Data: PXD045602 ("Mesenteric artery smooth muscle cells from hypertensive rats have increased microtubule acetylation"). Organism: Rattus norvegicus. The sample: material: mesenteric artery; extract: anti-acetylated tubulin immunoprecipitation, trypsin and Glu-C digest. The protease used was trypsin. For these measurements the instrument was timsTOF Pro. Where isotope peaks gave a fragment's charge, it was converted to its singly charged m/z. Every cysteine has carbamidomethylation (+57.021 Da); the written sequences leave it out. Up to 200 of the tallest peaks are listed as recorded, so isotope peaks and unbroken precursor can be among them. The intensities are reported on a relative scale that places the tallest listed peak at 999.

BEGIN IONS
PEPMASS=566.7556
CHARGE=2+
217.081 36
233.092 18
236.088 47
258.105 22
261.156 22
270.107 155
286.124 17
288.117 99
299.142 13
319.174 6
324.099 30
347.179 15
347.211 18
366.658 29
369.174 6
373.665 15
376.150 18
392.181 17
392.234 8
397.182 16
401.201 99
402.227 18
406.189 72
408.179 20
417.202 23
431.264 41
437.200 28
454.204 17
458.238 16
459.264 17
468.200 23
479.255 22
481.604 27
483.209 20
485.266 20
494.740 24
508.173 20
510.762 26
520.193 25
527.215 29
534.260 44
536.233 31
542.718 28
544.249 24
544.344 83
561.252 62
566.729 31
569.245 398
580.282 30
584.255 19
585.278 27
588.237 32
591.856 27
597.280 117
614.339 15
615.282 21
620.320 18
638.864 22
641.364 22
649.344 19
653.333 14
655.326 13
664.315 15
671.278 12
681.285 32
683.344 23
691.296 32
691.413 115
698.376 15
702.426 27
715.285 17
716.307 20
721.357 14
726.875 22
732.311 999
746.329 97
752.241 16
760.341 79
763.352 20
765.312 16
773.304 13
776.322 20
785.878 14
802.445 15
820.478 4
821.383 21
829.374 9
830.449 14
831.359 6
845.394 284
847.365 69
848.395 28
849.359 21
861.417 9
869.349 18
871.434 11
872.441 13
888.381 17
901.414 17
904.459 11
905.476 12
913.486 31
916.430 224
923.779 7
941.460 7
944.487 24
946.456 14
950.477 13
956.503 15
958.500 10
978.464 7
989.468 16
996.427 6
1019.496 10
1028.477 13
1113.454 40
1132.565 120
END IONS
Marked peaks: 406.189 (y3 +CAR); 569.245 (y4 +Y); 732.311 (y5 +Y); 366.658 (y5 2+); 845.394 (y6 +I); 916.430 (y7 +A); 217.081 (b2 +DT); 288.117 (b3 +A); 401.201 (b4 +I); 715.285 (y5-NH3); 270.107 (b3-H2O); 869.349 (b7-H2O); 324.099 (int. YC)
Candidate: DTAIYYCAR
Estimated confidence: possible, 50%
Also possible: DTALYYCAR [possible, 50%]
I/L variants: identical fragment masses.
Measured neutral mass: 1131.497 Da